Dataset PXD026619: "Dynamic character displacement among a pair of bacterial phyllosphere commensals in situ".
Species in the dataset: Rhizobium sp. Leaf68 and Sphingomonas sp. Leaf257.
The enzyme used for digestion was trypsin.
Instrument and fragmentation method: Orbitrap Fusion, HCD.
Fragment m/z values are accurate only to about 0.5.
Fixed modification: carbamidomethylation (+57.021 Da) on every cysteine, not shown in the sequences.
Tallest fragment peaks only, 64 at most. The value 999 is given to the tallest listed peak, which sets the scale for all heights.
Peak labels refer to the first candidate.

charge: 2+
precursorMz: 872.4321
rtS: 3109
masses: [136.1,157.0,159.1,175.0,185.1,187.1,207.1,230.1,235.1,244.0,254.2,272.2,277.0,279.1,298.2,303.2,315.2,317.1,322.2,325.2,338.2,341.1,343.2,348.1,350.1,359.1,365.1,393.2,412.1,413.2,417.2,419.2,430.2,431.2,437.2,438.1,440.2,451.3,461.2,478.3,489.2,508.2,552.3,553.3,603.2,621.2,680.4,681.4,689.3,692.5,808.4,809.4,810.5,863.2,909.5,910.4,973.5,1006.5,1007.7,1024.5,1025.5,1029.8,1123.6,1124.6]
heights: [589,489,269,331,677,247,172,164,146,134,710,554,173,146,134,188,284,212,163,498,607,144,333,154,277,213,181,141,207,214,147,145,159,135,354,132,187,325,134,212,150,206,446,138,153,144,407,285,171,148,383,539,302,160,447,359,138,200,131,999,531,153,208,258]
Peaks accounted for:
175.0,y1 +R
338.2,y2 +Y
451.3,y3 +I
552.3,y4 +T
680.4,y5 +Q
808.4,y6 +Q
909.5,y7 +T
1024.5,y8 +D
1123.6,y9 +V
185.1,b2 +LA
272.2,b3 +S
343.2,b4 +A
621.2,b6 +YD
1006.5,y8-H2O
254.2,b3-H2O
325.2,b4-H2O
603.2,b6-H2O
315.2,a4
478.3,a5
157.0,a2 or y1-H2O
136.1,immonium Y
553.3,y4 iso1
1025.5,y8 iso1
Possible identities: {"LASAYDVDTQQTIYR": "99%"}
Modified residues: none
Calculated monoisotopic mass: 1742.8475 Da
Mass error: +1.2 ppm
Explained intensity: 54%
Cleavages seen: 12 of 14
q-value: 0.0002
Observed mass: 1742.850 Da
Stretches of unproven order: L1-A2, Y5-D6